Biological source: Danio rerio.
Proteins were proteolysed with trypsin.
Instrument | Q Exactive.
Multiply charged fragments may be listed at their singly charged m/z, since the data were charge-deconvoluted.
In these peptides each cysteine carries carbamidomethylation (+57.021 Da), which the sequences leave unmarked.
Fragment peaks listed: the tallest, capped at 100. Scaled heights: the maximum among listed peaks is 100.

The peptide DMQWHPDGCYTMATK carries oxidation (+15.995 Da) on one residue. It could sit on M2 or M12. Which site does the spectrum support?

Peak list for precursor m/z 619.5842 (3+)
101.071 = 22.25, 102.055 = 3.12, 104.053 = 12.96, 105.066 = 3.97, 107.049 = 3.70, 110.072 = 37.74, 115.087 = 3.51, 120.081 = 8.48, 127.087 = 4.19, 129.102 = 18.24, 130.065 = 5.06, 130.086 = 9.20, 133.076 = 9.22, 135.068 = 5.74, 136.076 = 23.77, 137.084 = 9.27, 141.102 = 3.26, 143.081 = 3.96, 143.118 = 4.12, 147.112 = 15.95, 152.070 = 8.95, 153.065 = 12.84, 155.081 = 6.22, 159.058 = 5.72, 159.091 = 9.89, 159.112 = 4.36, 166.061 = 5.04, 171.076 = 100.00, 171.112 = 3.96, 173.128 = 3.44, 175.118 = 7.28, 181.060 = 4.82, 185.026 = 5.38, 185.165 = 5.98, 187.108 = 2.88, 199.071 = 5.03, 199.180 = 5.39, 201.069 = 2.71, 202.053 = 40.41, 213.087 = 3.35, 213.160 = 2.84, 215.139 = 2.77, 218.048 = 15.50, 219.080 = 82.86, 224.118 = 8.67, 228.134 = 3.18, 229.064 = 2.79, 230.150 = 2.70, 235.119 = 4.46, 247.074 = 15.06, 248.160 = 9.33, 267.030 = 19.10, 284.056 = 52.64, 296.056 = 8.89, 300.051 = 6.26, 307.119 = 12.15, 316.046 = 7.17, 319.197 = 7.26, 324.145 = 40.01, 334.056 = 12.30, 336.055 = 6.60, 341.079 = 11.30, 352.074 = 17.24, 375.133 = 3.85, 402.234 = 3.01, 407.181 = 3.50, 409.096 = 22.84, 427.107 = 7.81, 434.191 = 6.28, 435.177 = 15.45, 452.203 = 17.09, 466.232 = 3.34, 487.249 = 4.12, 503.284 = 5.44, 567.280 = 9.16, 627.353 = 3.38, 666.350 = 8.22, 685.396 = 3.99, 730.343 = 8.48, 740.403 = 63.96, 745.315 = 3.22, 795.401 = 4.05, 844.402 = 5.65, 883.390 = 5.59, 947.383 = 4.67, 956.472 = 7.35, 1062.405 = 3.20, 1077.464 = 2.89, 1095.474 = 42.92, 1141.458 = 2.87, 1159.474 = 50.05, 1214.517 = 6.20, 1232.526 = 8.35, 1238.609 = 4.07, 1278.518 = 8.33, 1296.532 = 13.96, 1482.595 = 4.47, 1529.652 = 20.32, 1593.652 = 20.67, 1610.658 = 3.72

The modification lies on M12, hence DMQWHPDGCYTM[+15.9949]ATK. A modification at M12 accounts for b2 at 247.074, y10 at 1159.474 and y11 at 1296.532, whereas one at M2 does not.

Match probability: 99%
Peak assignments: 147.112 is y1 +K, 248.160 is y2 +T, 319.197 is y3 +A, 466.232 is y4 +M[+15.9949], 567.280 is y5 +T, 730.343 is y6 +Y, 1159.474 is y10, 1296.532 is y11 +H, 1610.658 is y13 +QW, 247.074 is b2 +DM, 375.133 is b3 +Q, 129.102 is y1-18, 130.086 is y1-17, 230.150 is y2-18, 402.234 is y4-64, 503.284 is y5-64, 1095.474 is y10-64, 1141.458 is y10-18, 1232.526 is y11-64, 1278.518 is y11-18, 1593.652 is y13-17, 229.064 is b2-18, 219.080 is a2, 452.203 is int. QWH, 101.071 is imm(Q), 104.053 is imm(M), 110.072 is imm(H), 136.076 is imm(Y), 159.091 is imm(W)